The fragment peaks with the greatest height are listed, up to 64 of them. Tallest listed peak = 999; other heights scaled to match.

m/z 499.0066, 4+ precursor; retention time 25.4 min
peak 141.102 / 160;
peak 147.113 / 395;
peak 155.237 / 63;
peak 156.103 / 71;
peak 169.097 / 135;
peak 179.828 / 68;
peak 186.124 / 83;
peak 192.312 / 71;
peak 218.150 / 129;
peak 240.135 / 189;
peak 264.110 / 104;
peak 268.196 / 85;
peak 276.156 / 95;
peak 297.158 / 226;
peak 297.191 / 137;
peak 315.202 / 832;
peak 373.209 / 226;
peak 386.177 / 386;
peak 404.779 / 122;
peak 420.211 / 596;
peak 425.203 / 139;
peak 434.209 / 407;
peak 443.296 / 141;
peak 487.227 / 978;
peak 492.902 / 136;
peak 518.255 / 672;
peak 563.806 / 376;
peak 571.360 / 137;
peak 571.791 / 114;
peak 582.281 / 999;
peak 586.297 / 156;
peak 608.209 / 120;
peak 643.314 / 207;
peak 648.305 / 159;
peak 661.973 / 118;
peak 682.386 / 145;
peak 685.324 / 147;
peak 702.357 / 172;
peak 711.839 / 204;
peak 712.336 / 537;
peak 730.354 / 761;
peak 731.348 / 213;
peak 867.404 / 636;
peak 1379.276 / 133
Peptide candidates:
1. RNDTVGSHPAQMQQKPAK, secure, 99%
Modifications: none | Error: +0.7 ppm | Organism: Mus musculus
Peaks accounted for:
y1 147.113
y2 218.150
y3 315.202
y4 443.296
y5 571.360
y10++ 563.806
b3 386.177
b4 487.227
b5 586.297
b6 643.314
b7 730.354
b8 867.404
b8++ 434.209
b10++ 518.255
b11++ 582.281
b13++ 711.839
y3-H2O 297.191
y6-NH3 682.386
b7-H2O 712.336
b8-H2O++ 425.203
a7 702.357
int(PA-CO) 141.102
int(PA) 169.097
int(PAQ) 297.158

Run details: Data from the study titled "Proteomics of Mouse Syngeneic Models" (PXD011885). Organism: Mus musculus. Experimental condition: strain: A20; tumor type: B cell lymphoma; extract: membrane-enriched fraction. enzyme=trypsin. Fragment spectra were generated by HCD and measured on Q Exactive.